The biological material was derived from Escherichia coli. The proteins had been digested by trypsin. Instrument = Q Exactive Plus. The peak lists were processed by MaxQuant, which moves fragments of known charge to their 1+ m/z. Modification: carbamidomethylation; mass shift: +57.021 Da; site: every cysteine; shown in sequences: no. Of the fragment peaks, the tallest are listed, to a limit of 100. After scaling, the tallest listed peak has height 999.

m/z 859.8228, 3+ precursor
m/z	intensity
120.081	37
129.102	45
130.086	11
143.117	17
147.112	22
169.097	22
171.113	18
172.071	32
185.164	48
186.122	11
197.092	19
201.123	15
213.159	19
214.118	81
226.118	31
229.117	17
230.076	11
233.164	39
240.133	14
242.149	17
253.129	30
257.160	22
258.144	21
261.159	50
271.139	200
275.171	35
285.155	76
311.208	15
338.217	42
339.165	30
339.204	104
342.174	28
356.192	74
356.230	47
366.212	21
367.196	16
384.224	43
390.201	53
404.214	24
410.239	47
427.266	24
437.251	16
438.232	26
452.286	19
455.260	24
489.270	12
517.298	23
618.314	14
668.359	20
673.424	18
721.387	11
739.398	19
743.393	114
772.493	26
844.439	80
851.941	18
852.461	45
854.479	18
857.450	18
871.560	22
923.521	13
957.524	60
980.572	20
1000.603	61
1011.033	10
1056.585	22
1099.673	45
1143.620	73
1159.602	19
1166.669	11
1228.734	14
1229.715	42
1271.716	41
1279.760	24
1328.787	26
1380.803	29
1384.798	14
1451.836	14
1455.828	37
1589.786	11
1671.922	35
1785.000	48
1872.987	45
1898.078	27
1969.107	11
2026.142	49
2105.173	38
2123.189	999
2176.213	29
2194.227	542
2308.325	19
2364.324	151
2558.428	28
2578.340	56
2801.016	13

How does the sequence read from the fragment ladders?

For the precursor at m/z 859.8228 in charge state 3+, the neutral mass is 2576.447 Da.

Stepping through the y ions from the C-terminus, beginning from water plus a proton (19.018):
y1 147.112: +128.094 = K
y2 275.171: +128.059 = Q
y3 404.214: +129.043 = E
y4 517.298: +113.084 = L/I
y6 743.393: +226.095 = a gap, perhaps E + P
y7 844.439: +101.046 = T
y8 957.524: +113.085 = L/I
y9 1056.585: +99.061 = V
y10 1143.620: +87.035 = S
y11 1271.716: +128.096 = K
y12 1384.798: +113.082 = L/I
y13 1455.828: +71.030 = A
y15 1671.922: +216.094 = a gap, perhaps D + T, or E + S
y16 1785.000: +113.078 = L/I
y17 1898.078: +113.078 = L/I
y18 1969.107: +71.029 = A
y19 2026.142: +57.035 = G
y20 2123.189: +97.047 = P
y21 2194.227: +71.038 = A
y23 2364.324: +170.097 = a gap, perhaps A + V, or G + L/I
Step from the last y ion to MH+: 213.13 = a gap, perhaps G + R, or N + V

b-ion ladder, read starting at the N-terminus, from a single proton (1.007):
b2 214.118: +213.111 = a gap, perhaps G + R, or N + V
b3 271.139: +57.021 = G
b4 384.224: +113.085 = L/I
b5 455.260: +71.036 = A

Partial sequence: <213.111>GLAPGALL<216.094>ALKSVLT<226.095>LEQK. Read L as L or I.

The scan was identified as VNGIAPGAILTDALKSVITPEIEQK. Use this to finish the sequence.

VN weighs 213.111, for the gap of 213.111.
TD weighs 216.075, for the gap of 216.094.
PE weighs 226.095, for the gap of 226.095.
Its calculated mass is 2576.443 Da, and the precursor gives 2576.447.

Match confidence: 99%
Peak assignments:
ion	m/z
y1-H2O	129.102
y1-NH3	130.086
GI-CO internal	143.117
y1	147.112
AP internal	169.097
GI internal	171.113
NG internal	172.071
VI-CO internal	185.164
a2	186.122
b2-NH3	197.092
VI internal	213.159
b2	214.118
APG internal	226.118
GIA internal	242.149
b3-H2O	253.129
y2-H2O	257.160
y2-NH3	258.144
b3	271.139
y2	275.171
NGI internal	285.155
GIAP internal	339.204
NGIA internal	356.192
a4	356.230
b4-H2O	366.212
b4-NH3	367.196
b4	384.224
y3	404.214
a5	427.266
b5-H2O	437.251
b5-NH3	438.232
PGAIL internal	452.286
b5	455.260
y4	517.298
y6	743.393
y7	844.439
y8	957.524
y9	1056.585
y10	1143.620
y11	1271.716
y12	1384.798
y13	1455.828
y15	1671.922
y16	1785.000
y17	1898.078
y18	1969.107
y19	2026.142
y20-H2O	2105.173
y20	2123.189
y21-H2O	2176.213
y21	2194.227
y23	2364.324